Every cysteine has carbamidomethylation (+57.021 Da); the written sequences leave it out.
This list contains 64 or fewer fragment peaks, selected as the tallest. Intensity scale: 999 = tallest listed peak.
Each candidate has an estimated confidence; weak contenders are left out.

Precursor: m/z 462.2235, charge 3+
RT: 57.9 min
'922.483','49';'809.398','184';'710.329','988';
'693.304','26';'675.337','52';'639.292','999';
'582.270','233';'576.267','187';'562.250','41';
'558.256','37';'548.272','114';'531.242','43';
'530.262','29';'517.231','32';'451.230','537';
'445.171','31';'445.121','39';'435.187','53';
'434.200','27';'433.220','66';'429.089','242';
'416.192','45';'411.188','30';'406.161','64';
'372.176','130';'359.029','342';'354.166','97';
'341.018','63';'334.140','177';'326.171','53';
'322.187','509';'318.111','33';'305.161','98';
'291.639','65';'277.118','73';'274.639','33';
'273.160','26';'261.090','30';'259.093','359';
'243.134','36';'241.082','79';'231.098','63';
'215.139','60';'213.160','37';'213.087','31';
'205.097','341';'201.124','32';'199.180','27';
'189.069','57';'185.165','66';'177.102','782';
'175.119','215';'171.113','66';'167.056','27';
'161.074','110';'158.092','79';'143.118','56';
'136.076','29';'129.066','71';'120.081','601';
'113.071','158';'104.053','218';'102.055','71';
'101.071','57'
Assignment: GFEEIVAGMEFR (confident)
Theoretical neutral mass: 1383.6493 Da
Precursor error: -0.4 ppm
Share of listed intensity explained: 86%
Backbone bonds with an ion: 10 of 11
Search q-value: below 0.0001
Organism: Cupriavidus necator
Neutral mass: 1383.649 Da
Fragment ions:
m/z 101.071: internal AG-CO
m/z 102.055: immonium E
m/z 104.053: immonium M
m/z 120.081: immonium F
m/z 129.066: internal AG
m/z 143.118: internal VA-CO
m/z 158.092: y1-NH3+
m/z 161.074: internal GM-CO
m/z 171.113: internal VA
m/z 175.119: y1+
m/z 177.102: a2+
m/z 185.165: internal IV-CO
m/z 189.069: internal GM
m/z 205.097: b2+
m/z 213.160: internal IV
m/z 215.139: internal EI-CO
m/z 231.098: internal EE-CO
m/z 241.082: internal EE-H2O
m/z 243.134: internal EI
m/z 259.093: internal EE
m/z 261.090: internal ME
m/z 277.118: internal FE
m/z 291.639: y4++
m/z 305.161: y2-NH3+
m/z 318.111: internal GME
m/z 322.187: y2+
m/z 334.140: b3+
m/z 354.166: internal EEI-H2O
m/z 372.176: internal EEI
m/z 406.161: internal FEE
m/z 433.220: y3-H2O+
m/z 434.200: y3-NH3+
m/z 445.171: b4-H2O+
m/z 451.230: y3+
m/z 548.272: a5+
m/z 558.256: b5-H2O+
m/z 576.267: b5+
m/z 582.270: y4+
m/z 639.292: y5+
m/z 675.337: b6+
m/z 693.304: y6-NH3+
m/z 710.329: y6+
m/z 809.398: y7+
m/z 922.483: y8+

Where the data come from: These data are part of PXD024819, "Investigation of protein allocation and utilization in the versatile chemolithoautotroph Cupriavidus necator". Source organism: Cupriavidus necator H16. Recorded for this sample: strain: H16 (DSM 428); genome: GCA_000009285.2; material: whole cells; setting: chemostat steady state; medium: minimal medium, ammonium limitation (fructose carbon source); dilution rate: 0.20 per hour. Protein digestion was performed with trypsin. Instrument and fragmentation method: Q Exactive HF, HCD.